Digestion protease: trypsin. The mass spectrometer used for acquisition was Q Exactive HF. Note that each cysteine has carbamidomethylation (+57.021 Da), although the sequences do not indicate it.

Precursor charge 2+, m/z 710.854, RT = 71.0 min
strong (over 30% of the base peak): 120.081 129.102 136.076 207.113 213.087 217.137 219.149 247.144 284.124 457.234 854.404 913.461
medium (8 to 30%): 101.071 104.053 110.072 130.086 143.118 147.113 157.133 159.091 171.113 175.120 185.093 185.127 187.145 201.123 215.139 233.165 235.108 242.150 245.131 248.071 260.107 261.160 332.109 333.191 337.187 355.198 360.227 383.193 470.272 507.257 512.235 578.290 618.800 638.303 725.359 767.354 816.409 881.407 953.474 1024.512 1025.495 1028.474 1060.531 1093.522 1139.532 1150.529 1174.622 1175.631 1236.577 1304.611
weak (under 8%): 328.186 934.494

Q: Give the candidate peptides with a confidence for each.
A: LAPDAVEFASSWK (prob. 0.99)

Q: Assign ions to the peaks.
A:
- F immonium, 120.081
- y1-H2O, 129.102
- y1-NH3, 130.086
- y1, 147.113
- a2, 157.133
- W immonium, 159.091
- b2, 185.127
- int APD, 284.124
- y2, 333.191
- int PDAV, 383.193
- y4, 507.257
- int PDAVE, 512.235
- y5, 578.290
- y11^2, 618.800
- y6, 725.359
- y7, 854.404
- y8, 953.474
- y9, 1024.512
- y10, 1139.532
- y11, 1236.577

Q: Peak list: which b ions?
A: b2.